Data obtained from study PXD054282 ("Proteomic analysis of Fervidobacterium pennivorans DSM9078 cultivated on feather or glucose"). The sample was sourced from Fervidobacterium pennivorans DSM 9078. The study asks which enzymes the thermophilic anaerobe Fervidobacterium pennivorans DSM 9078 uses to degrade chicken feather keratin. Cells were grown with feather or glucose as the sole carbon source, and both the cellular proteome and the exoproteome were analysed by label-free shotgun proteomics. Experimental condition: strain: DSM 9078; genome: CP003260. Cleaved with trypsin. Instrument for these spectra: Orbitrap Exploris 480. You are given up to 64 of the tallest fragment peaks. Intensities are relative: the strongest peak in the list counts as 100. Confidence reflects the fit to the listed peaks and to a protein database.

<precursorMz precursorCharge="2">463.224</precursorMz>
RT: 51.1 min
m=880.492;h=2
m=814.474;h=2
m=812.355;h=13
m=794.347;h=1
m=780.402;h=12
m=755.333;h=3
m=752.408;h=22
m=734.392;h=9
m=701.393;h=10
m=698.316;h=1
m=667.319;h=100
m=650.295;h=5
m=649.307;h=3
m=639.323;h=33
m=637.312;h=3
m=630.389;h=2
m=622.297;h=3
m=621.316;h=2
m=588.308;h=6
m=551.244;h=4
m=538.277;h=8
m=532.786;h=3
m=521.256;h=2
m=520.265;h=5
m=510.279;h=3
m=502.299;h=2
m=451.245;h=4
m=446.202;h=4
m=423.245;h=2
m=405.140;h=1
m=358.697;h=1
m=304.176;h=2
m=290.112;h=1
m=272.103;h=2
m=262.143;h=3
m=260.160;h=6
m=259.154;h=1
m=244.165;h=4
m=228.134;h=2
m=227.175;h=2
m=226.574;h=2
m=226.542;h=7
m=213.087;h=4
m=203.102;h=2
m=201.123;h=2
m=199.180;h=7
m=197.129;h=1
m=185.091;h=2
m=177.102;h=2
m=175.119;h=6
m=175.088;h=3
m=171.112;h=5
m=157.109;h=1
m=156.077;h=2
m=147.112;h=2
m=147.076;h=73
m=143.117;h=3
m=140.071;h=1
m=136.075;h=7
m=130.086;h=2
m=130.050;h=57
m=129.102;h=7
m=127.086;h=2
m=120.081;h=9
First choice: LGGFSW[Oxidation]DK
How sure: 0.40
Labelled peaks: 120.081 Imm-F | 129.102 y1-H2O | 130.086 y1-NH3 | 143.117 a2 | 147.112 y1 | 171.112 b2 | 228.134 b3 | 446.202 y3-H2O | 551.244 y4 | 698.316 y5 | 755.333 y6 | 794.347 y7-H2O | 812.355 y7